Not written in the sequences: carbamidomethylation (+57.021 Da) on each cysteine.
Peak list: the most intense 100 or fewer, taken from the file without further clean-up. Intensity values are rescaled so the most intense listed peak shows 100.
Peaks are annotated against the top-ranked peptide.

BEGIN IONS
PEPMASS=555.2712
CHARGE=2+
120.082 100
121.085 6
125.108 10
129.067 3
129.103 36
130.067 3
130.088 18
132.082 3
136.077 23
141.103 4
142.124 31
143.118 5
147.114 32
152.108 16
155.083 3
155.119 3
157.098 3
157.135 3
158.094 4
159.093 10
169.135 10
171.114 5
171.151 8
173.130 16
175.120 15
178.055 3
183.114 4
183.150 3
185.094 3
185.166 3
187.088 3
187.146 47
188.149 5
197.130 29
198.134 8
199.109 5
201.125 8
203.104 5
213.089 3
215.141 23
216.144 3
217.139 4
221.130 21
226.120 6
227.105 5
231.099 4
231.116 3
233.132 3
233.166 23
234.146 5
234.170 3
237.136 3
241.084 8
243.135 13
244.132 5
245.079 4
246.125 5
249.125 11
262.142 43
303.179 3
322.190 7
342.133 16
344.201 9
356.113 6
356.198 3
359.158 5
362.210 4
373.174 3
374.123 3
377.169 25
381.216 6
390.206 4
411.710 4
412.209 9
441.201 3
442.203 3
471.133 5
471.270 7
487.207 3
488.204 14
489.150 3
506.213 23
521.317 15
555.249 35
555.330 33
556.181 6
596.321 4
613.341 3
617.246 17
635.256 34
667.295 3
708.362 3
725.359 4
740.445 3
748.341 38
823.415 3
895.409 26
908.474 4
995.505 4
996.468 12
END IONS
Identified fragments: [(120.08, "imm(F)"), (187.15, "a2"), (262.14, "y2"), (748.34, "y6"), (129.10, "y1-H2O"), (635.26, "y5"), (147.11, "y1"), (197.13, "b2-H2O"), (895.41, "y7"), (377.17, "y3"), (215.14, "b2"), (506.21, "y4"), (221.13, "internal TF-CO"), (130.09, "y1-NH3"), (617.25, "y5-H2O"), (488.20, "y4-H2O"), (243.14, "internal LE"), (996.47, "y8"), (249.13, "internal TF"), (344.20, "b3-H2O"), (198.13, "b2-H2O isotope"), (121.09, "imm(F) isotope"), (356.11, "internal EED-H2O"), (359.16, "y3-H2O"), (188.15, "a2 isotope"), (244.13, "y2-H2O"), (362.21, "b3"), (390.21, "internal FLE"), (245.08, "internal ED"), (231.12, "internal TF-H2O"), (489.15, "internal EEDD"), (216.14, "b2 isotope"), (487.21, "internal LEED"), (374.12, "internal EED")]
Putative peptide: LTFLEEDDK, 99%
Theoretical neutral mass: 1108.5288 Da
Precursor mass error: -0.9 ppm
Intensity explained: 57%
Bonds covered: 8 of 8
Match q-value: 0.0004
Observed mass: 1108.528 Da

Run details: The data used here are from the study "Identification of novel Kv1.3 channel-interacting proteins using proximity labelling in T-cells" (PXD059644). Source species: Homo sapiens. Sample details: strain: Jurkat clone E6-1; material: cells; medium: RPMI-1640 with 10% FBS. Digest: trypsin. MS used: Q Exactive. Multiply charged fragments may be listed at their singly charged m/z, since the data were charge-deconvoluted.